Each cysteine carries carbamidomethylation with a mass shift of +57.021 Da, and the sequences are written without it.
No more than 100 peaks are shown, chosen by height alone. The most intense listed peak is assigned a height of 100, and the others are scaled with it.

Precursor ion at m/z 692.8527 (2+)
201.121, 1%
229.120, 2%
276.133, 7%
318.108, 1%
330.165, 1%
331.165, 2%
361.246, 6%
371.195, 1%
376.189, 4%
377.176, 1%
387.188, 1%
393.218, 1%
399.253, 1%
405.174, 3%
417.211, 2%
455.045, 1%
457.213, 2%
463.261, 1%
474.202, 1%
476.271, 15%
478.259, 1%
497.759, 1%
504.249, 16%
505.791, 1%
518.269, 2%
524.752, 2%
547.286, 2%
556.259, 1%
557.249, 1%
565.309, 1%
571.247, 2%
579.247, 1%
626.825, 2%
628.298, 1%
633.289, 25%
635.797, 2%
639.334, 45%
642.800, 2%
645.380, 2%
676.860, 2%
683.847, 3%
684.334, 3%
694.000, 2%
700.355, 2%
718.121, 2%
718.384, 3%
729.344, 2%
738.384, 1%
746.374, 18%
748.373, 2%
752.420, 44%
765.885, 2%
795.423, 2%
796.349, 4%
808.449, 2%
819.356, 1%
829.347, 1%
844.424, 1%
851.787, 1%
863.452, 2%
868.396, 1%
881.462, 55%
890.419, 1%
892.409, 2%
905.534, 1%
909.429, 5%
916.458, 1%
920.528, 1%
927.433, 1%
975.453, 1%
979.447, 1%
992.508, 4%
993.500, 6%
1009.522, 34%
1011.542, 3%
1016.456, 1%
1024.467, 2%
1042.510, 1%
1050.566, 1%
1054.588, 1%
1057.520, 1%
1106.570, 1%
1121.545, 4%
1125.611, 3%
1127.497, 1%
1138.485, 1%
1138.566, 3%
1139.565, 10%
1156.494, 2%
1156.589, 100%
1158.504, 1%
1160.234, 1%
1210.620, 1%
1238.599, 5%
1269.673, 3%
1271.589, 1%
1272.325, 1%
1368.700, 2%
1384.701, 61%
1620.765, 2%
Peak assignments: a2 (201.121), b2 (229.120), internal-FQ (276.133), internal-DK[hydroxyisobutyryl] (330.165), y2 (361.246), internal-QEI (371.195), b3 (376.189), internal-FQE (405.174), y3 (476.271), b4 (504.249), y9-NH3 2+ (626.825), b5 (633.289), y4 (639.334), p-H2O 2+ (683.847), p-NH3 2+ (684.334), b6-NH3 (729.344), b6 (746.374), y5 (752.420), y6-H2O (863.452), y6 (881.462), b7-NH3 (892.409), b7 (909.429), y7 (1009.522), b8 (1024.467), y8-NH3 (1139.565), y8 (1156.589), b9 (1238.599), y9 (1269.673), p (1384.701)
Call: DIFQEIYDK[hydroxyisobutyryl]K, probability 90%
Modified residues: hydroxyisobutyrylation on K9
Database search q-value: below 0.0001
Source protein: Isocitrate dehydrogenase [NADP] cytoplasmic (Idh1, O88844)
Residues: 225-234

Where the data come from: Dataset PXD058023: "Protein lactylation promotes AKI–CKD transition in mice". Taxonomy: Mus musculus. Conditions of this sample: material: kidney. The peptides come from proteins digested with trypsin. The instrument in this experiment was timsTOF Pro. Fragment m/z values are singly charged equivalents where a charge could be assigned, and as recorded otherwise.